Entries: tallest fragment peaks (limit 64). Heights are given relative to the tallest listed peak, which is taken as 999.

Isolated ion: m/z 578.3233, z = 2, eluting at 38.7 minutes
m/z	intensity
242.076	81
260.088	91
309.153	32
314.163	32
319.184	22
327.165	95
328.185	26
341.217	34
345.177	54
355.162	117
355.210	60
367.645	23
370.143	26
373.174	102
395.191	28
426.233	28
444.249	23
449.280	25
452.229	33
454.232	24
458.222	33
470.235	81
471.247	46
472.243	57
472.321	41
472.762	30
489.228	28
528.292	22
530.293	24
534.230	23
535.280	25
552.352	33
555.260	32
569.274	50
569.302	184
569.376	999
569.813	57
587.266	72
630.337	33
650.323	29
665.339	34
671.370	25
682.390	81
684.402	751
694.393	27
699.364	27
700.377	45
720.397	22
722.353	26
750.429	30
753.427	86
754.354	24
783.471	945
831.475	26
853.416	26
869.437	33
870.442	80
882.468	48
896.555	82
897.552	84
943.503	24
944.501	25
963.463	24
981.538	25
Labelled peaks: y4 = 472.321; y5 = 569.376; y6 = 684.402; y7 = 783.471; y8 = 896.555; b3 = 260.088; b4 = 373.174; b5 = 472.243; b6 = 587.266; y5-17 = 552.352; b3-18 = 242.076; b4-18 = 355.162; b5-18 = 454.232; a4 = 345.177; precursor-17^2 = 569.813; int IVD = 328.185; y8 13C = 897.552
Leading candidate: DGSIVDPVVVR [near certain]
Mods: none; Explained intensity: 66%; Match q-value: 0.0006; Measured neutral mass: 1154.632 Da

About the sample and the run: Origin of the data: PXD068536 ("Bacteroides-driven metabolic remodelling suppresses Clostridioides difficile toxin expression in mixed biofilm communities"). The sample was prepared from Phocaeicola dorei CL02T00C15. Sample conditions: strain: CL02T00C15; medium: SAB+ broth. For digestion, trypsin was used. Instrument = timsTOF Pro.